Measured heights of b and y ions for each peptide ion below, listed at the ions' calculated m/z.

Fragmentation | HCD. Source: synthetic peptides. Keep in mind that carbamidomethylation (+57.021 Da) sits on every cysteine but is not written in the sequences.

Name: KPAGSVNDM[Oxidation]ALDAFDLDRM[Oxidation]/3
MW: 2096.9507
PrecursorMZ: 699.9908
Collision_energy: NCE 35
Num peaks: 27
166.053 100 y1
226.155 16 b2
297.192 8 b3
322.154 25 y2
327.682 3 b7++
354.214 5 b4
385.196 52 b8++
406.684 4 y6++
437.181 21 y3
441.246 9 b5
458.713 51 b9++
494.232 17 b10++
540.314 20 b6
550.265 47 y4
608.287 13 b12++
654.357 15 b7
665.292 72 y5
665.294 72 y11++
769.384 55 b8
812.361 54 y6
883.398 40 y7
916.419 26 b9
987.456 50 b10
998.425 61 y8
1100.541 6 b11
1111.509 13 y9
1182.546 6 y10

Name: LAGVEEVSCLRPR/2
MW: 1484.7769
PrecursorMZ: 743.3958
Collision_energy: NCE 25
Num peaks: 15
175.119 50 y1
242.150 31 b3
272.172 100 y2
341.218 23 b4
444.248 34 y7++
508.769 76 y8++
541.357 14 y4
599.304 21 b6
651.335 72 y11++
686.854 46 y12++
701.388 13 y5
788.420 19 y6
887.488 28 y7
1145.573 37 y9
1214.620 48 b11

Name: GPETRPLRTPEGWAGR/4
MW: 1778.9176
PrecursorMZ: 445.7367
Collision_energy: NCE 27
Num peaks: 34
152.092 1 y3++
155.081 7 b2
175.119 2 y1
232.140 5 y2
245.132 1 y4++
271.140 2 b5++
273.643 1 y5++
284.124 1 b3
303.175 12 b8+++
303.178 12 y3
385.172 1 b4
386.690 1 y7++
412.223 1 b11+++
413.891 1 y11+++
431.230 1 b12+++
454.259 1 b8++
465.925 1 y12+++
489.257 2 y4
493.256 1 b13+++
499.608 28 y13+++
504.783 1 b9++
515.265 1 y9++
516.935 1 b14+++
542.622 100 y14+++
546.278 6 y5
571.807 1 y10++
574.973 10 y15+++
617.831 4 b11++
620.333 9 y11++
638.326 1 b6
646.341 12 b12++
739.381 2 b13++
772.374 1 y7
873.421 1 y8